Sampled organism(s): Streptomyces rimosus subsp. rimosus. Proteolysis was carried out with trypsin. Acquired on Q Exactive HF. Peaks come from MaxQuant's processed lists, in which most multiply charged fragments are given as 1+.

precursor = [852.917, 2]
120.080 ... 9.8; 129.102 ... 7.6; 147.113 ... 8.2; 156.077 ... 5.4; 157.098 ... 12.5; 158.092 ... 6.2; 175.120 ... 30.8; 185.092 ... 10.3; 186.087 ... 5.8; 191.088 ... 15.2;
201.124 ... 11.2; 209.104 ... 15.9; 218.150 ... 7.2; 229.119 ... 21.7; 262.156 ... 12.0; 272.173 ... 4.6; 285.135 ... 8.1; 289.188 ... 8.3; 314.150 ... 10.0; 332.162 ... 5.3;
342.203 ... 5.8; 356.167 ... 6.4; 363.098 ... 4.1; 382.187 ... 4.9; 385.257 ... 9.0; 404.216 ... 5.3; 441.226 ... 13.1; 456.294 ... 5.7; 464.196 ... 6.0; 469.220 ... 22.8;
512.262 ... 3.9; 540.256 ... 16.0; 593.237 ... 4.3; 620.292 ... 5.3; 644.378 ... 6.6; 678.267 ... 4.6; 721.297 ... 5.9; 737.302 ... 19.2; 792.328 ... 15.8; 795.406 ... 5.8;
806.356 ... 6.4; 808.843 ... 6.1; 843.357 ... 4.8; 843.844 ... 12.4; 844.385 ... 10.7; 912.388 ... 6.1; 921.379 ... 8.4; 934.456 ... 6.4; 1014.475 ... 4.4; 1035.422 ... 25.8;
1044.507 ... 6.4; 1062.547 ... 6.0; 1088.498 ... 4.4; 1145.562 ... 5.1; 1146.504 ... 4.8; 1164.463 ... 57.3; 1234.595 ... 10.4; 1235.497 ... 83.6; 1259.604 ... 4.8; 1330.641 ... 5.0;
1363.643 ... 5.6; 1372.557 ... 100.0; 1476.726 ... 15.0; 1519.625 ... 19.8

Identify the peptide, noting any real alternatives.
- DLLEGDKKADSEDAAK: very strong

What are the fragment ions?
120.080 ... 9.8 [none]; 129.102 ... 7.6 [y1-H2O]; 147.113 ... 8.2 [y1]; 156.077 ... 5.4 [none]; 157.098 ... 12.5 [none]; 158.092 ... 6.2 [none]; 175.120 ... 30.8 [none]; 185.092 ... 10.3 [none]; 186.087 ... 5.8 [none]; 191.088 ... 15.2 [none];
201.124 ... 11.2 [a2]; 209.104 ... 15.9 [none]; 218.150 ... 7.2 [y2]; 229.119 ... 21.7 [b2]; 262.156 ... 12.0 [none]; 272.173 ... 4.6 [none]; 285.135 ... 8.1 [none]; 289.188 ... 8.3 [y3]; 314.150 ... 10.0 [none]; 332.162 ... 5.3 [none];
342.203 ... 5.8 [b3]; 356.167 ... 6.4 [none]; 363.098 ... 4.1 [none]; 382.187 ... 4.9 [none]; 385.257 ... 9.0 [none]; 404.216 ... 5.3 [y4]; 441.226 ... 13.1 [none]; 456.294 ... 5.7 [none]; 464.196 ... 6.0 [none]; 469.220 ... 22.8 [none];
512.262 ... 3.9 [none]; 540.256 ... 16.0 [none]; 593.237 ... 4.3 [none]; 620.292 ... 5.3 [y6]; 644.378 ... 6.6 [none]; 678.267 ... 4.6 [none]; 721.297 ... 5.9 [none]; 737.302 ... 19.2 [none]; 792.328 ... 15.8 [none]; 795.406 ... 5.8 [y15++];
806.356 ... 6.4 [y8]; 808.843 ... 6.1 [none]; 843.357 ... 4.8 [none]; 843.844 ... 12.4 [none]; 844.385 ... 10.7 [none]; 912.388 ... 6.1 [none]; 921.379 ... 8.4 [none]; 934.456 ... 6.4 [y9]; 1014.475 ... 4.4 [none]; 1035.422 ... 25.8 [none];
1044.507 ... 6.4 [none]; 1062.547 ... 6.0 [y10]; 1088.498 ... 4.4 [none]; 1145.562 ... 5.1 [none]; 1146.504 ... 4.8 [none]; 1164.463 ... 57.3 [none]; 1234.595 ... 10.4 [y12]; 1235.497 ... 83.6 [none]; 1259.604 ... 4.8 [none]; 1330.641 ... 5.0 [none];
1363.643 ... 5.6 [y13]; 1372.557 ... 100.0 [none]; 1476.726 ... 15.0 [y14]; 1519.625 ... 19.8 [none]

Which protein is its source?
Small ribosomal subunit protein uS2 (rpsB, A0ABY3Z2H7), residues 253 to 268.